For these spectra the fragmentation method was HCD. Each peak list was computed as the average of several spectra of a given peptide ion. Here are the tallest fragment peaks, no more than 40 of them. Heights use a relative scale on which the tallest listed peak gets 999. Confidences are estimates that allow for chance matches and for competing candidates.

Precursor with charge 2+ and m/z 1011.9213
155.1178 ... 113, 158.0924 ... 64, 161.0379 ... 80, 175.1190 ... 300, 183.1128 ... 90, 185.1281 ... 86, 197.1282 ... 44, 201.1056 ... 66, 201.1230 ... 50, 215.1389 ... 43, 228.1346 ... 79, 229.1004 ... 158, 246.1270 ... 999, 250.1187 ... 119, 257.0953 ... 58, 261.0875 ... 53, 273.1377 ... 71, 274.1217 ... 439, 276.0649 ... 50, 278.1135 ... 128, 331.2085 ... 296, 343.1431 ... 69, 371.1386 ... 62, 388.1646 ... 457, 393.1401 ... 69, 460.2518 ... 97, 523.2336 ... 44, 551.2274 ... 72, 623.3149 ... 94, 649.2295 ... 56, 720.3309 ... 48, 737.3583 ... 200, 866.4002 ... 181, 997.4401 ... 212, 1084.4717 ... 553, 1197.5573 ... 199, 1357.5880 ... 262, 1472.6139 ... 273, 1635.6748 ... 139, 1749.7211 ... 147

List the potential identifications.
C[Carbamidomethyl]LNYDC[Carbamidomethyl]LSMENYEGVR
Posterior probability: 99%
Competing matches: none

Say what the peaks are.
{"158.0924": "y1-NH3", "175.1190": "y1", "183.1128": "int(LS-H2O)", "201.1230": "int(LS)", "228.1346": "int(LN)", "246.1270": "a2", "250.1187": "int(NY-CO)", "261.0875": "int(ME)", "274.1217": "b2", "276.0649": "int(DC[Carbamidomethyl])", "278.1135": "int(NY)", "331.2085": "y3", "371.1386": "b3-NH3", "388.1646": "b3", "393.1401": "int(NYD)", "460.2518": "y4", "523.2336": "a4", "551.2274": "b4", "623.3149": "y5", "649.2295": "b5-NH3", "720.3309": "y6-NH3", "737.3583": "y6", "866.4002": "y7", "997.4401": "y8", "1084.4717": "y9", "1197.5573": "y10", "1357.5880": "y11", "1472.6139": "y12", "1635.6748": "y13"}

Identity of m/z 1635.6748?
That's y13 at m/z 1635.6748, in other words the last 13 residues (YDCLSMENYEGVR), charge 1+.

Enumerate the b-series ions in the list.
b2, b3 and b4.